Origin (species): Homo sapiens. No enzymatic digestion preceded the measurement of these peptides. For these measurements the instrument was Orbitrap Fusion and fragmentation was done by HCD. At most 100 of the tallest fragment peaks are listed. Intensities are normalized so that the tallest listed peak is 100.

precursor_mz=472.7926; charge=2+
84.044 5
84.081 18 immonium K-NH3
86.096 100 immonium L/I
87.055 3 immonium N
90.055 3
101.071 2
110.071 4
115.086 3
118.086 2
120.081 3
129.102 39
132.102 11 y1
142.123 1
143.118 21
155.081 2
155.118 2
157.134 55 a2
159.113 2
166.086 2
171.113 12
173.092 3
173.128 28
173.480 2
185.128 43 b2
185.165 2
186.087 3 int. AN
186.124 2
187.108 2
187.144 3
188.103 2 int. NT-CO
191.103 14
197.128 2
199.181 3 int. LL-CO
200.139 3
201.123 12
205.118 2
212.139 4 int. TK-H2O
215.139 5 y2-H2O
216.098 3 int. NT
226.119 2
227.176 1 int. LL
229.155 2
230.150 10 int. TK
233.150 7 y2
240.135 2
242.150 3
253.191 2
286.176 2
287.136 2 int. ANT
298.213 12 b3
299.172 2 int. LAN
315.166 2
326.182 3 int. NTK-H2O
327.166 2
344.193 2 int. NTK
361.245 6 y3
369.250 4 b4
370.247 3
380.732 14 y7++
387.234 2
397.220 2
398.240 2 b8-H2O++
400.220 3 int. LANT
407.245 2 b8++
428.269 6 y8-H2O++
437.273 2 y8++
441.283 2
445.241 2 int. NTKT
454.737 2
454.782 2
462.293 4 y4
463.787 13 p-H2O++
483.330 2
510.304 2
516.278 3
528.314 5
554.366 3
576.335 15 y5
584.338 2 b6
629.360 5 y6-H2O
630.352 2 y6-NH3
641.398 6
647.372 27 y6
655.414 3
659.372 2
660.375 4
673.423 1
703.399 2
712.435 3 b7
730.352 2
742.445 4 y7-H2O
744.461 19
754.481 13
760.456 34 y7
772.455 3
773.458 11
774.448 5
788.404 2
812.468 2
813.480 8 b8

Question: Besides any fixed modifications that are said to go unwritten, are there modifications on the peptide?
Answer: Nope.

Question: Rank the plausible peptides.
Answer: ALLANTKTL (secure)

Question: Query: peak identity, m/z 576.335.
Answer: The m/z 576.335 peak is y5, meaning the last 5 residues (NTKTL), charge 1+.

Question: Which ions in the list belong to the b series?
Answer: b2, b3, b4, b6, b7 and b8.

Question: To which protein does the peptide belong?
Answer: Integrator complex subunit 2 (INTS2, Q9H0H0), residues 661 to 669.

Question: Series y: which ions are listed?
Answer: y1, y2, y3, y4, y5, y6, y7 and y8.